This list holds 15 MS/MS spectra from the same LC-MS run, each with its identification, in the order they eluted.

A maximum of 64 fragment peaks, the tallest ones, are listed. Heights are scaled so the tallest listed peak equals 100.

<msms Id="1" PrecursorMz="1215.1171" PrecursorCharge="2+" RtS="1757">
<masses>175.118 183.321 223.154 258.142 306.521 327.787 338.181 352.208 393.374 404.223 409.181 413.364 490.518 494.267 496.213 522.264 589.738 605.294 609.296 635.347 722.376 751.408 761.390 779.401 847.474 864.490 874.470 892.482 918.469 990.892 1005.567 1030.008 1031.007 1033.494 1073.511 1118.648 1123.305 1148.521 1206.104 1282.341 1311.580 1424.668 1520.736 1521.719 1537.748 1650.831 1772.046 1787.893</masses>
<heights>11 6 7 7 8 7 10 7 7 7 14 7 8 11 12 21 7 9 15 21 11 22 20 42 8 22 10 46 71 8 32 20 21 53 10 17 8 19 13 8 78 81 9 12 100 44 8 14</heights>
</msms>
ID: LGISPSSHIIIYDDKNASNAASR (near certain)
Marked peaks: 175.118 y1; 258.142 internal GIS; 338.181 internal SHI; 404.223 y4; 409.181 internal PSSH; 522.264 internal PSSHI; 605.294 y6; 635.347 internal PSSHII; 751.408 a8; 761.390 b8-18; 779.401 b8; 864.490 a9; 874.470 b9-18; 892.482 b9; 918.469 y9; 1005.567 b10; 1030.008 y19^2+; 1033.494 y10; 1118.648 b11; 1148.521 y11; 1206.104 prec-18^2+; 1311.580 y12; 1424.668 y13; 1520.736 y14-17; 1537.748 y14; 1650.831 y15; 1787.893 y16

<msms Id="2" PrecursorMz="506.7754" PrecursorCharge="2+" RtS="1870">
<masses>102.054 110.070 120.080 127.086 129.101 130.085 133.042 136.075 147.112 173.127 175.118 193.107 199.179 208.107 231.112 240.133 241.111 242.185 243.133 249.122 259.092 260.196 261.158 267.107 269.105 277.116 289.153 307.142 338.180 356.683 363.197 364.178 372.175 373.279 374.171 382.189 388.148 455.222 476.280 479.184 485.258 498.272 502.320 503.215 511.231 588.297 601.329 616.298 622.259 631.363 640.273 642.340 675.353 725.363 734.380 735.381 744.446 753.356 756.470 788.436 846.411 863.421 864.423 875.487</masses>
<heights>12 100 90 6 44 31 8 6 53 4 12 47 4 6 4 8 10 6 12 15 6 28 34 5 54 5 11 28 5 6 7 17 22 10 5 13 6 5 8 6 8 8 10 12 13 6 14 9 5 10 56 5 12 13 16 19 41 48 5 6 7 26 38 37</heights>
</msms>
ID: HMLEELLK (near certain)
Marked peaks: 102.054 imm(E); 110.070 imm(H); 129.101 y1-18; 130.085 y1-17; 147.112 y1; 241.111 a2; 242.185 y2-18; 243.133 internal LE; 259.092 internal EE; 260.196 y2; 269.105 b2; 364.178 b3-18; 372.175 internal LEE; 373.279 y3; 374.171 internal MLE; 382.189 b3; 485.258 internal LEEL; 502.320 y4; 503.215 internal MLEE; 511.231 b4; 622.259 b5-18; 631.363 y5; 640.273 b5; 725.363 a6; 744.446 y6; 753.356 b6; 875.487 y7

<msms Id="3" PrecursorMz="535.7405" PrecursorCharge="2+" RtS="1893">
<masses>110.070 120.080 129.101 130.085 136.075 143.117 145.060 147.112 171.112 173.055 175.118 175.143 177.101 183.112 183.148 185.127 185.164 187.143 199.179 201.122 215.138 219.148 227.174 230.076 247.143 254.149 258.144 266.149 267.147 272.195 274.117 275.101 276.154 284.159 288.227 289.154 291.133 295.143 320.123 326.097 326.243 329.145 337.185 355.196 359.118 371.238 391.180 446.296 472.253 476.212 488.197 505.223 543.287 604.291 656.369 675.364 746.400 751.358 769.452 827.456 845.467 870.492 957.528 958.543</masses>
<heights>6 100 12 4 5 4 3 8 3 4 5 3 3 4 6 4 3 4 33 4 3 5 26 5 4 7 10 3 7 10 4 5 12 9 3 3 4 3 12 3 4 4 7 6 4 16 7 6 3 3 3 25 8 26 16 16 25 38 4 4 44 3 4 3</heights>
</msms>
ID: DGFFVNDEK (near certain)
Marked peaks: 120.080 imm(F); 129.101 y1-18; 130.085 y1-17; 145.060 a2; 147.112 y1; 173.055 b2; 258.144 y2-18; 276.154 y2; 320.123 b3; 329.145 internal VND; 359.118 internal NDE; 391.180 y3; 476.212 internal FVND; 488.197 y4-17; 505.223 y4; 604.291 y5; 751.358 y6

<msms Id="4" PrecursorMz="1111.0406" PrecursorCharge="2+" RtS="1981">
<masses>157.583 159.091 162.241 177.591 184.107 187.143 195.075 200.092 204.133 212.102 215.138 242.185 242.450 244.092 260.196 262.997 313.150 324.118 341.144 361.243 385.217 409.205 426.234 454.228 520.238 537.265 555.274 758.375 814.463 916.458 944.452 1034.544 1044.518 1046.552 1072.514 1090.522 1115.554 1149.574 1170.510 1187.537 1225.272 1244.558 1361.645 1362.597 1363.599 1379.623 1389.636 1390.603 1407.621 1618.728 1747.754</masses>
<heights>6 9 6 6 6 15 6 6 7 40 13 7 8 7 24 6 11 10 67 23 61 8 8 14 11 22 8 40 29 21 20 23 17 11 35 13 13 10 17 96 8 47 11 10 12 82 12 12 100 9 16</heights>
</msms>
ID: RLDGSTQWQDGYPNELTIK (near certain)
Marked peaks: 159.091 imm(W); 184.107 internal PN-28; 187.143 internal LT-28; 212.102 internal PN; 215.138 internal LT; 242.185 y2-18; 244.092 internal QD; 260.196 y2; 341.144 internal PNE; 361.243 y3; 385.217 b3; 454.228 internal PNEL; 555.274 internal PNELT; 758.375 b7; 814.463 y7; 916.458 a8; 944.452 b8; 1034.544 y9; 1044.518 a9; 1072.514 b9; 1149.574 y10; 1170.510 b10-17; 1187.537 b10; 1244.558 b11; 1379.623 a12; 1390.603 b12-17; 1407.621 b12; 1618.728 b14; 1747.754 b15

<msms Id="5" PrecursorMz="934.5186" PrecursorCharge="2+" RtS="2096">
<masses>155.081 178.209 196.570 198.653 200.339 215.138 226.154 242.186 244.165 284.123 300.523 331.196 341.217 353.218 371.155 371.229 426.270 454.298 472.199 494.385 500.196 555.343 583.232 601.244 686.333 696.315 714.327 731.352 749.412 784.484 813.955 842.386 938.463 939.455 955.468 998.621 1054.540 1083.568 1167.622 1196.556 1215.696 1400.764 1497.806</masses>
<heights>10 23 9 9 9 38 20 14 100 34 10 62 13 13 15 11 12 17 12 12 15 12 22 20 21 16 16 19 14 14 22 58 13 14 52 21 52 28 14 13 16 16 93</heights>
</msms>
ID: ELKPGESETLQLVLSPK (very likely)
Marked peaks: 215.138 a2; 226.154 y2-18; 244.165 y2; 284.123 internal PGE; 331.196 y3; 341.217 internal QLV; 353.218 b3-18; 371.155 internal PGES; 371.229 b3; 426.270 y4-18; 454.298 internal LQLV; 500.196 internal PGESE; 601.244 internal PGESET; 749.412 y14^2+; 784.484 y7; 998.621 y9; 1400.764 y13; 1497.806 y14

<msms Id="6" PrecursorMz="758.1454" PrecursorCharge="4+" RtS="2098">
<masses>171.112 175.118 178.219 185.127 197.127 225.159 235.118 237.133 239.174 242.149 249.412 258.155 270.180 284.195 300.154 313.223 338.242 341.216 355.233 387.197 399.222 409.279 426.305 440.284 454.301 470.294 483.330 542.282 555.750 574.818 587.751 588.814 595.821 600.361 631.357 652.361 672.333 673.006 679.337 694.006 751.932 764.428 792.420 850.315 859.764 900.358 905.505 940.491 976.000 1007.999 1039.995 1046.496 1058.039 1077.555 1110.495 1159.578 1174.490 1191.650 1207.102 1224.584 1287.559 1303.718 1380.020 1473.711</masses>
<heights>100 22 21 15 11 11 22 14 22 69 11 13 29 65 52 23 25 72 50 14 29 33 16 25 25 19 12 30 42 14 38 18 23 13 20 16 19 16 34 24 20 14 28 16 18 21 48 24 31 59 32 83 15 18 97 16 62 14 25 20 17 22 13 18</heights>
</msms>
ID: IGIAVVGLEVPHAHVHLIPLNHM[Oxidation]DEM[Oxidation]R (very likely)
Marked peaks: 171.112 b2; 175.118 y1; 242.149 internal GIA; 258.155 y2-64; 270.180 internal AVV; 284.195 b3; 300.154 internal GLE; 341.216 internal GIAV; 355.233 b4; 387.197 y3-64; 399.222 internal VGLE; 426.305 a5; 454.301 b5; 542.282 internal PHAHV; 555.750 y9-64^2+; 587.751 y9^2+; 679.337 internal PHAHVH; 850.315 y6; 900.358 y7-64; 1007.999 y17-64^2+; 1039.995 y17^2+; 1110.495 y9-64; 1174.490 y9; 1473.711 y12-64

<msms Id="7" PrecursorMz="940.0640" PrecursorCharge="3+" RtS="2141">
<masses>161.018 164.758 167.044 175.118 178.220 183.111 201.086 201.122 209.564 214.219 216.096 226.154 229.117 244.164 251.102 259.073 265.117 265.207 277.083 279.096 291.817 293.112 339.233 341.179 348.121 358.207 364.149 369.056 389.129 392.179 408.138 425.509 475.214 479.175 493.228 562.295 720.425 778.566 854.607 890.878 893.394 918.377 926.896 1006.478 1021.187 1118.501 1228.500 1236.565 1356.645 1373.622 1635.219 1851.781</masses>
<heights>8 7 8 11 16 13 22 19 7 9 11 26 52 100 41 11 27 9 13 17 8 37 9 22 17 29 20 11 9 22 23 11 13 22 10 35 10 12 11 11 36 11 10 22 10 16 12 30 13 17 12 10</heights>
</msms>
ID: IDYEAEM[Oxidation]VADYEHTELSEDGFNPK (very likely)
Marked peaks: 201.086 internal EA; 201.122 a2; 226.154 y2-18; 229.117 b2; 244.164 y2; 251.102 internal DY-28; 259.073 internal EM[Oxidation]-18; 265.117 internal YE-28; 277.083 internal EM[Oxidation]; 279.096 internal DY; 293.112 internal YE; 341.179 y3-17; 348.121 internal AEM[Oxidation]; 358.207 y3; 364.149 internal YEA; 389.129 internal SEDG; 392.179 b3; 408.138 internal DYE; 479.175 internal DYEA; 562.295 y5; 890.878 y15^2+; 893.394 y8; 1006.478 y9; 1118.501 y10-17; 1236.565 y11; 1373.622 y12; 1851.781 y16

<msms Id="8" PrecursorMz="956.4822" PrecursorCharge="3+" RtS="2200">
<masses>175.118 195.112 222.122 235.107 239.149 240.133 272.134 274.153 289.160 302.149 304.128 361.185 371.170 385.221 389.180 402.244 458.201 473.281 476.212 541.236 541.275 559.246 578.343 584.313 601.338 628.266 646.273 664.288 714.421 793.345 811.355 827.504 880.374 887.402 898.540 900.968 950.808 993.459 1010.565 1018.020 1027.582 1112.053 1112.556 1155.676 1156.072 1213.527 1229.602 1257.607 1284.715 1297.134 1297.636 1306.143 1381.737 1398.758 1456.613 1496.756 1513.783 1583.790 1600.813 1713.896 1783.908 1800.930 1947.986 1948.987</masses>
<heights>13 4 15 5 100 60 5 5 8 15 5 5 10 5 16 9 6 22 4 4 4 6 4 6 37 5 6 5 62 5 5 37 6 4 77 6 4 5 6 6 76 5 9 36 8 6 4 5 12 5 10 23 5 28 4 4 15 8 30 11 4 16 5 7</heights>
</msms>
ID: QKPGFSSTSFSLSDNEKEAIIQALNR (near certain)
Marked peaks: 175.118 y1; 235.107 internal FS; 239.149 b2-18; 240.133 b2-17; 272.134 y2-17; 289.160 y2; 302.149 internal PGF; 385.221 y3-17; 389.180 internal PGFS; 402.244 y3; 473.281 y4; 476.212 internal PGFSS; 541.275 b5-17; 578.343 y10^2+; 584.313 y5-17; 601.338 y5; 714.421 y6; 827.504 y7; 898.540 y8; 900.968 y16^2+; 950.808 prec-17^3+; 1010.565 y9-17; 1018.020 y18^2+; 1027.582 y9; 1112.053 y20^2+; 1112.556 y20^2+ isotope; 1155.676 y10; 1257.607 y23^2+; 1284.715 y11; 1297.134 y24-18^2+; 1297.636 y24-17^2+; 1306.143 y24^2+; 1381.737 y12-17; 1398.758 y12; 1496.756 y13-17; 1513.783 y13; 1583.790 y14-17; 1600.813 y14; 1713.896 y15; 1783.908 y16-17; 1800.930 y16; 1947.986 y17; 1948.987 y17 isotope

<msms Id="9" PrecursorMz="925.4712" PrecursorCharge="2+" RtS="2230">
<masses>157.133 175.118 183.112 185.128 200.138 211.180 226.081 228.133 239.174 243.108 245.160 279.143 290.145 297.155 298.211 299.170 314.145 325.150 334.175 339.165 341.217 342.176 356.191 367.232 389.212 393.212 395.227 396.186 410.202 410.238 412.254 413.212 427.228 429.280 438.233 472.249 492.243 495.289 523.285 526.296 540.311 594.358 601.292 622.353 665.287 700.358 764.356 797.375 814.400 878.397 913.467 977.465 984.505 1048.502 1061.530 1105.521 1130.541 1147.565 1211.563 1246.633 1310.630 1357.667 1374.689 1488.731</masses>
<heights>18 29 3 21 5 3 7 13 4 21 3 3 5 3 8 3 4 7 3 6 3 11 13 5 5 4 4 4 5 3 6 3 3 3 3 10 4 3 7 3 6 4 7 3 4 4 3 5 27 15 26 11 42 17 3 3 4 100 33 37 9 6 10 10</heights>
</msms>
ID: ALLNQVYAVNVEM[Oxidation]VDR (near certain)
Marked peaks: 157.133 a2; 175.118 y1; 185.128 b2; 290.145 y2; 298.211 b3; 334.175 internal VYA; 341.217 internal LLN; 342.176 internal NQV; 356.191 internal LNQ; 389.212 y3; 395.227 b4-17; 412.254 b4; 472.249 y4-64; 523.285 b5-17; 540.311 b5; 601.292 y5-64; 622.353 b6-17; 665.287 y5; 700.358 y6-64; 764.356 y6; 814.400 y7-64; 878.397 y7; 913.467 y8-64; 977.465 y8; 984.505 y9-64; 1048.502 y9; 1147.565 y10-64; 1211.563 y10; 1246.633 y11-64; 1310.630 y11; 1374.689 y12-64; 1488.731 y13-64

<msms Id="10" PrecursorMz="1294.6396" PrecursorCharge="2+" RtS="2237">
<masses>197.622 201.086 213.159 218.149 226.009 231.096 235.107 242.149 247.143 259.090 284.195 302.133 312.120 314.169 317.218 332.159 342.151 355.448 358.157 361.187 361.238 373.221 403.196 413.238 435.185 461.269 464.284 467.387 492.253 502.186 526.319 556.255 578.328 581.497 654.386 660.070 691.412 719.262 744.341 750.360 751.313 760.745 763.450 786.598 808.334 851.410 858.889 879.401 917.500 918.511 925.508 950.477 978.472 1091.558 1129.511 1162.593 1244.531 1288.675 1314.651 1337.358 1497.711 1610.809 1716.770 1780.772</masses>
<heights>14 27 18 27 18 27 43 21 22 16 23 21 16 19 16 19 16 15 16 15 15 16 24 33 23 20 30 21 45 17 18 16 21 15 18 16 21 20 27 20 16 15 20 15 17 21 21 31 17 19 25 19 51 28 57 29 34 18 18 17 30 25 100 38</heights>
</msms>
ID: KVYTEEEVLANTGNDYALNFVAK (near certain)
Marked peaks: 218.149 y2; 284.195 internal VLA; 317.218 y3; 358.157 internal EEV; 361.187 internal NFV; 373.221 b3-18; 413.238 internal EVLA; 464.284 y4; 578.328 y5; 691.412 y6; 750.360 b6; 851.410 a7; 879.401 b7; 925.508 y8; 950.477 a8; 978.472 b8; 1091.558 b9; 1162.593 b10; 1497.711 y14; 1610.809 y15

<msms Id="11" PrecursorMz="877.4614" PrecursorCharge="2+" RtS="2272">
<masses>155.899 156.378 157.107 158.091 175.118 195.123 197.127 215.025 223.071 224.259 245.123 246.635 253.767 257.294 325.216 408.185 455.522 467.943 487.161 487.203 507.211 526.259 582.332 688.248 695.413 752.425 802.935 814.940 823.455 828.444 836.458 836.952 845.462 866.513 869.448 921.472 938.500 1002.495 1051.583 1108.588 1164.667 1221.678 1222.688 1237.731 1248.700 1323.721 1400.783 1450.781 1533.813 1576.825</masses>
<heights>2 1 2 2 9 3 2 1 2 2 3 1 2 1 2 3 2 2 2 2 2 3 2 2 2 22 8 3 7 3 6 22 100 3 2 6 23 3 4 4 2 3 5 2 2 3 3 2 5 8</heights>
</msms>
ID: RM[Oxidation]QTLIQDLLTYSR (very likely)
Marked peaks: 157.107 y1-18; 158.091 y1-17; 175.118 y1; 245.123 y2-17; 408.185 y3-17; 526.259 y4; 582.332 b5-64; 695.413 b6-64; 752.425 y6; 845.462 prec-64^2+; 938.500 b8-64; 1002.495 b8; 1051.583 b9-64; 1108.588 y9; 1164.667 b10-64; 1221.678 y10; 1450.781 y12; 1533.813 y13-64

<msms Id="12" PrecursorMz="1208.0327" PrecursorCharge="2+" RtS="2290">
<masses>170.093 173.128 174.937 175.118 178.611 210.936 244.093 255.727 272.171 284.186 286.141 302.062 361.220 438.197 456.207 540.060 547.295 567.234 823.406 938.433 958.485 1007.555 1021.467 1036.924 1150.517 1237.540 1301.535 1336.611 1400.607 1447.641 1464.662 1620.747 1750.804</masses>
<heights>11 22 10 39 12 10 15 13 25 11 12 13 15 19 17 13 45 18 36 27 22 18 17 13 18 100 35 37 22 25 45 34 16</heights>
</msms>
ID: SIGTNEEGVQVSEM[Oxidation]DFEWSVR (very likely)
Marked peaks: 173.128 a2; 175.118 y1; 286.141 internal EGV; 361.220 y3; 456.207 b5-17; 547.295 y4; 823.406 y6; 938.433 y7; 1021.467 y8-64; 1150.517 y9-64; 1237.540 y10-64; 1301.535 y10; 1336.611 y11-64; 1400.607 y11; 1464.662 y12-64; 1620.747 y14-64

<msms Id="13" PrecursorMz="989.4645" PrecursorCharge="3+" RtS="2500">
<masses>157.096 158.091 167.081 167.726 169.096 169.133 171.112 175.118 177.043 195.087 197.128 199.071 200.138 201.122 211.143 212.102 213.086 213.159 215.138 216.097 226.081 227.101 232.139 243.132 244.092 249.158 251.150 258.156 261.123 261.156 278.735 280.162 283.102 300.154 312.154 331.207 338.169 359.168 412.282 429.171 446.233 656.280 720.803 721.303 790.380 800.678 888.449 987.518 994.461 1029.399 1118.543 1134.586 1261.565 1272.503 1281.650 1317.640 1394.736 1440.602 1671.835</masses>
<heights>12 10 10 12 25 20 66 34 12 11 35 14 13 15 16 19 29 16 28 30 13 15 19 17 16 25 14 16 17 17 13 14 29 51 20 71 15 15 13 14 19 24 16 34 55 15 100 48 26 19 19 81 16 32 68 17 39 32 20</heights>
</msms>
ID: GLELMSYNTNGDNYLFFVANKEDVGR (very likely)
Marked peaks: 157.096 internal VG; 158.091 y1-17; 171.112 b2; 175.118 y1; 215.138 internal LE-28; 216.097 internal NT; 232.139 y2; 243.132 internal LE; 261.156 internal LF; 300.154 b3; 331.207 y3; 446.233 y4; 888.449 y8; 987.518 y9; 1134.586 y10; 1281.650 y11; 1394.736 y12; 1671.835 y14

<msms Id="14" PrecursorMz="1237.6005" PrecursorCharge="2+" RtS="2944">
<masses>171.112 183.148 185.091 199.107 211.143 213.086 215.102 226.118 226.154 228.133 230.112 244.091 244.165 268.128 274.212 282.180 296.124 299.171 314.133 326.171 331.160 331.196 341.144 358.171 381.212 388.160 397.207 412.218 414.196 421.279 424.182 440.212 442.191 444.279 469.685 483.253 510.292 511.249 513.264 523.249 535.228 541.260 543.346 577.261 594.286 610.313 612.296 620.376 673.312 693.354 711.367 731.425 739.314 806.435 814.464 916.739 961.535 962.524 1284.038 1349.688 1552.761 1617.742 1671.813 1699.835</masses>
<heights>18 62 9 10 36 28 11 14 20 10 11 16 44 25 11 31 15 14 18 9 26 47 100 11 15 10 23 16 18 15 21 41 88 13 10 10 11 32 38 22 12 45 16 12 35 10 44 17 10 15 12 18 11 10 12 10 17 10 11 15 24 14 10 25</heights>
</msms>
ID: TPDQVAVFGFSNWFM[Oxidation]STVISPK (near certain)
Marked peaks: 171.112 a2; 199.107 b2; 226.154 y2-18; 244.165 y2; 296.124 b3-18; 299.171 internal QVA; 314.133 b3; 331.196 y3; 341.144 internal PDQ; 388.160 internal SNW; 414.196 a4; 424.182 b4-18; 440.212 internal PDQV; 442.191 b4; 444.279 y4; 511.249 internal PDQVA; 513.264 a5; 523.249 b5-18; 535.228 internal FSNW; 541.260 b5; 543.346 y5; 594.286 b6-18; 610.313 internal PDQVAV; 612.296 b6; 693.354 b7-18; 711.367 b7; 731.425 y7; 814.464 y8-64; 961.535 y9-64; 1699.835 y15-64

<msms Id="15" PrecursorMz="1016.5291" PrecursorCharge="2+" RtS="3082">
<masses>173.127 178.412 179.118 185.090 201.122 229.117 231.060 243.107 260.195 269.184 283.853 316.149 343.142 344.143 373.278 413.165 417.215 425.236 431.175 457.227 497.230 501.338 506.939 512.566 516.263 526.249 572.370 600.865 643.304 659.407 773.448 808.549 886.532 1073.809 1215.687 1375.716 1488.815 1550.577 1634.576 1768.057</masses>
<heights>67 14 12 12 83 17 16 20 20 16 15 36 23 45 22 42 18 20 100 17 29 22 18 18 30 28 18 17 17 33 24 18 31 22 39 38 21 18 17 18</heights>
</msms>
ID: SIDDIIC[Carbamidomethyl]SIELNSAQIIK (near certain)
Marked peaks: 173.127 a2; 201.122 b2; 229.117 internal ID; 231.060 internal DD; 260.195 y2; 316.149 b3; 344.143 internal IDD; 373.278 y3; 413.165 b4-18; 431.175 b4; 457.227 internal IDDI; 501.338 y4; 526.249 b5-18; 572.370 y5; 659.407 y6; 773.448 y7; 886.532 y8; 1215.687 y11; 1375.716 y12; 1488.815 y13

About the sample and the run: organism=Flavobacterium johnsoniae UW101. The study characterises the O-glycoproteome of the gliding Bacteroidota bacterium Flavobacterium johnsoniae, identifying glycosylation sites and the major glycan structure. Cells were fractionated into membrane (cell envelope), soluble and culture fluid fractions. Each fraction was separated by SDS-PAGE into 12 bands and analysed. Conditions of this sample: strain: UW101; material: soluble fraction; extract: SDS-PAGE gel bands, trypsin digest. Protein digestion was performed with trypsin. The mass spectrometer used for acquisition was Orbitrap Fusion Lumos.